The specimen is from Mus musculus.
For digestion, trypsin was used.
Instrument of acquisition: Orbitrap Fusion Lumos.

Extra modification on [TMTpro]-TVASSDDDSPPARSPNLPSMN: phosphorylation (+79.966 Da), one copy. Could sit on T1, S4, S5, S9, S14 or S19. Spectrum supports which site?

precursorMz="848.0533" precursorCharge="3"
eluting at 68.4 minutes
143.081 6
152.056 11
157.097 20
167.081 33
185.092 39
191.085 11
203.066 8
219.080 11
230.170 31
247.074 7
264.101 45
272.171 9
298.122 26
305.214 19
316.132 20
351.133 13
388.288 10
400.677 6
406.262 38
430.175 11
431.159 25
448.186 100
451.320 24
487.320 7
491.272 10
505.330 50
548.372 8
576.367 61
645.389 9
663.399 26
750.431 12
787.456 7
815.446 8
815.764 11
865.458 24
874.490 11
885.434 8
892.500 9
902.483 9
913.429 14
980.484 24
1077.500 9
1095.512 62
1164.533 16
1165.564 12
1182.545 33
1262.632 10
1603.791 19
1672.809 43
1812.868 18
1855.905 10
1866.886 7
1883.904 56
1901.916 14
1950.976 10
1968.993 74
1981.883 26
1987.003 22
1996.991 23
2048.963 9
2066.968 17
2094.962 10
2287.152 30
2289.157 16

A modification at S14 accounts for b9 at 1182.545 and b13 at 1603.791, whereas one at S9 does not. When tested against y3 at 351.133, y4 at 448.186 and b16 at 1981.883, the placement at S14 holds and the placement at S19 does not. b7 at 980.484, b8 at 1095.512 and b9 at 1182.545 can be matched with the modification on S14, but not with it on S5. Assigned site S14: [TMTpro]-TVASSDDDSPPARS[Phospho]PNLPSMN.

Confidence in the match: almost certain, 99%
Annotation: 448.186 [y4], 1095.512 [b8], 576.367 [b3], 1883.904 [b16-H3PO4], 505.330 [b2], 264.101 [y2], 1672.809 [b14-H3PO4], 185.092 [int SP], 406.262 [b1], 1182.545 [b9], 167.081 [int SP-H2O], 663.399 [b4], 1981.883 [b16], 298.122 [int PSM-H2O], 431.159 [y4-NH3], 980.484 [b7], 865.458 [b6], 1996.991 [b17-H3PO4], 157.097 [int SP-CO], 316.132 [int PSM], 1603.791 [b13], 305.214 [cleaved tag], 2066.968 [a17], 1164.533 [b9-H2O], 351.133 [y3], 750.431 [b5], 191.085 [int SM-CO], 219.080 [int SM], 430.175 [y4-H2O], 2094.962 [b17], 1262.632 [y12-H3PO4], 645.389 [b4-H2O], 1077.500 [b8-H2O], 548.372 [a3], 203.066 [int SD], 885.434 [b15-H3PO4++], 487.320 [b2-H2O], 247.074 [y2-NH3]